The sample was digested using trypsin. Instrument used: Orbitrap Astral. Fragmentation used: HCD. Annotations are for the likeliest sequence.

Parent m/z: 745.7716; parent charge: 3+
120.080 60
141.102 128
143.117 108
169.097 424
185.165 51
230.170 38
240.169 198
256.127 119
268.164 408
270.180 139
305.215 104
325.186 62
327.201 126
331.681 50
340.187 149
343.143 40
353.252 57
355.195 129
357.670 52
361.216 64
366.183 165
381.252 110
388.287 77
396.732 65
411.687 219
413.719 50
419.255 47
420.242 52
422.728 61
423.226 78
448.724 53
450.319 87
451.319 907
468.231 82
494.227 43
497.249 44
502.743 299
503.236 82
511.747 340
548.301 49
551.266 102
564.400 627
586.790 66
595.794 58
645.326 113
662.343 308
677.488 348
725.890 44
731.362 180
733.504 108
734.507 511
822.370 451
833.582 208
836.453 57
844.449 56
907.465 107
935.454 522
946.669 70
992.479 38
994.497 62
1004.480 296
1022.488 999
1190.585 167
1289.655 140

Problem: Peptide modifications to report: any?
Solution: Yes, a TMTpro tag on the N-terminus, deamidation on N1, carbamidomethylation on C5 and a TMTpro tag on K16.

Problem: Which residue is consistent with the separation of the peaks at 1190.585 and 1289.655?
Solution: Between the peaks lies a gap of 99.070, matching valine (V), for which the residue mass is 99.068.

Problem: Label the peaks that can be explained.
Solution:
1022.488: b7
451.319: y1
564.400: y2
935.454: b6
734.507: y4
822.370: b5
169.097: int. PA
268.164: int. PAV
677.488: y3
662.343: b4
1004.480: b7-H2O
833.582: y5
1190.585: b9
1289.655: b10
270.180: int. IVG
355.195: int. SPAV
141.102: int. PA-CO
256.127: int. SPA
645.326: b4-NH3
381.252: int. PAVI
907.465: a6
305.215: intact tag
946.669: y6
994.497: a7
420.242: b1
548.301: b3

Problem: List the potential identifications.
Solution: (+304.21)-N(+0.98)AGNC(+57.02)LSPAVIVGLLK(+304.21)
Certainty: 0.95
Alternative assignments: none found

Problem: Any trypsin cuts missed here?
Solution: Count: 0.

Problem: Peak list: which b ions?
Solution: b1, b3, b4, b5, b6, b7, b9 and b10.